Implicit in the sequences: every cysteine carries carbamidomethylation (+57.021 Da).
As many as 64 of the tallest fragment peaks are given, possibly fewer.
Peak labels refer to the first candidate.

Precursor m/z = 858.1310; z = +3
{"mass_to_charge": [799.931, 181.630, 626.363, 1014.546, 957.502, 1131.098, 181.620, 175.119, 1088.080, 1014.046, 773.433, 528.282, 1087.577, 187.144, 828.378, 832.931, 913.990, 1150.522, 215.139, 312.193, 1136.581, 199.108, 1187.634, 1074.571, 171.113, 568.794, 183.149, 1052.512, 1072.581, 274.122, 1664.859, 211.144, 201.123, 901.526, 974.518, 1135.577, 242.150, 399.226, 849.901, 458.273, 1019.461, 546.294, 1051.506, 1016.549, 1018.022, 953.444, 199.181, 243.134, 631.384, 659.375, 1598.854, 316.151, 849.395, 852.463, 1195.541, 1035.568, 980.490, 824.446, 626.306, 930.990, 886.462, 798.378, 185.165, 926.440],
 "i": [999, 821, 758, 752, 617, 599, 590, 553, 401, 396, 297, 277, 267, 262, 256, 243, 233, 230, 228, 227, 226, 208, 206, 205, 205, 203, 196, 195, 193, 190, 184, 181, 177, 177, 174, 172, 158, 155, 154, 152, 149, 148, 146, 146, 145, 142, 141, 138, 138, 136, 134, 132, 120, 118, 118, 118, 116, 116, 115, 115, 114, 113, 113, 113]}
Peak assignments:
- a_2+, 171.113
- y_1+, 175.119
- int. PL-CO, 183.149
- b_2+, 199.108
- int. LS, 201.123
- int. PL, 211.144
- b_3+, 312.193
- int. SLD, 316.151
- b_4+, 399.226
- y_4+, 458.273
- b_5-H2O+, 528.282
- b_5+, 546.294
- y_6+, 626.363
- a_6+, 631.384
- b_6+, 659.375
- y_7+, 773.433
- y_15++, 799.931
- y_23+++, 824.446
- y_8+, 901.526
- y_17++, 913.990
- y_18++, 957.502
- b_9+, 974.518
- y_19++, 1014.046
- y_19++ 13C, 1014.546
- y_9+, 1016.549
- y_20++, 1087.577
- y_20++ 13C, 1088.080
- y_21++, 1131.098
- y_22++, 1187.634
- y_15+, 1598.854
Sequences that fit:
1. TPLSFLSLDPLGSDLDKFPAPSVR, probability 99%
PTMs: none | Chemical formula: C118H186N28O36 | Measured neutral mass: 2571.371 Da | Residues whose order the peaks leave open: L8-D9, P10-L15, P19-A20, P21-V23

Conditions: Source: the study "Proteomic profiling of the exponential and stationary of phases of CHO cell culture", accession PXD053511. Organism(s): Cricetulus griseus. A non-antibody-producing CHO-K1GS cell line was grown in shake flasks to compare the proteome of exponential and stationary growth phases. Cells were harvested at 96 h (exponential, n = 4 flasks) and at 168 h (stationary, n = 4 flasks) after seeding. Sample conditions: strain: CHO-K1GS (non-antibody producing); material: cell pellet; medium: CD FortiCHO with 4 mM L-glutamine; treatment: cycloheximide before harvest; dose: 100 µg/ml for 5 min; time: 96 h (exponential phase). Protein cleavage by trypsin. The instrument in this experiment was Orbitrap Eclipse; ions were fragmented by HCD.